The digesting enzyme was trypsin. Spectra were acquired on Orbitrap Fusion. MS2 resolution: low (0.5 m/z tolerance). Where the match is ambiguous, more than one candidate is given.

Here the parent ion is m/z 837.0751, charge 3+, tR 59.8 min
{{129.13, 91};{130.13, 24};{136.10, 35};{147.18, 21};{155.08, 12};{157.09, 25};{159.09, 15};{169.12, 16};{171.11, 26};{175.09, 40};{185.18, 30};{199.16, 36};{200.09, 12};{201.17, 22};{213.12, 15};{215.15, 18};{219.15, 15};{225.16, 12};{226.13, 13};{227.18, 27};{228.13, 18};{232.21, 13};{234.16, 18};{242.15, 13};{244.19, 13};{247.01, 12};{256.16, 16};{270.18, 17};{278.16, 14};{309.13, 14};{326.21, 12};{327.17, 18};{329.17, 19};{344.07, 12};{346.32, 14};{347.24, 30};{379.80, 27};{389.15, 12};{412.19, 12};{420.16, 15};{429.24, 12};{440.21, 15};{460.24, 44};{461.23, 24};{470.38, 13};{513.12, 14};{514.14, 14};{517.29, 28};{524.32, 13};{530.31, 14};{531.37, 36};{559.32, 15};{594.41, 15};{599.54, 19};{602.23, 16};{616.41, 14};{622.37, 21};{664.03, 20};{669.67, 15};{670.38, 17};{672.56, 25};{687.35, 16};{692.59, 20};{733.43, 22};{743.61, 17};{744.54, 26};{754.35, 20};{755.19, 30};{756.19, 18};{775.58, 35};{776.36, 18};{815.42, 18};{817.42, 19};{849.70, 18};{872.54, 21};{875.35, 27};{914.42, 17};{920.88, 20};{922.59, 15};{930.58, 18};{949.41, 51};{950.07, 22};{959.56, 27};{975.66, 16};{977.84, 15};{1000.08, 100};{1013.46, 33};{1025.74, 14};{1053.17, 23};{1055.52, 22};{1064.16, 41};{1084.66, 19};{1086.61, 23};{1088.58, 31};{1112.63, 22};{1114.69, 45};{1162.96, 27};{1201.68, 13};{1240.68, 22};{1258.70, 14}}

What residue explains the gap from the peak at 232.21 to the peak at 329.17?
A difference of 96.96 is observed; it matches proline (P), residue mass 97.05.

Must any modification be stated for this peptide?
No, nothing to report.

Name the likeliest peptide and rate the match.
IAPTQTGGIYYTGPSEDWSRPGR - 99%

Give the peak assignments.
  136.10 imm(Y)
  157.09 a2 or y1-H2O
  159.09 imm(W)
  175.09 y1
  185.18 b2
  215.15 y2-NH3
  232.21 y2
  329.17 y3
  622.37 y11^2
  754.35 y13^2 or b15^2
  920.88 y16^2
  949.41 y17^2
  1000.08 y18^2
  1013.46 b19^2
  1064.16 y19^2
  1114.69 y20^2
  1162.96 y21^2

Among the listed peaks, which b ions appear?
b2 and b19.

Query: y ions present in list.
y1, y2, y3, y11, y16, y17, y18, y19, y20 and y21.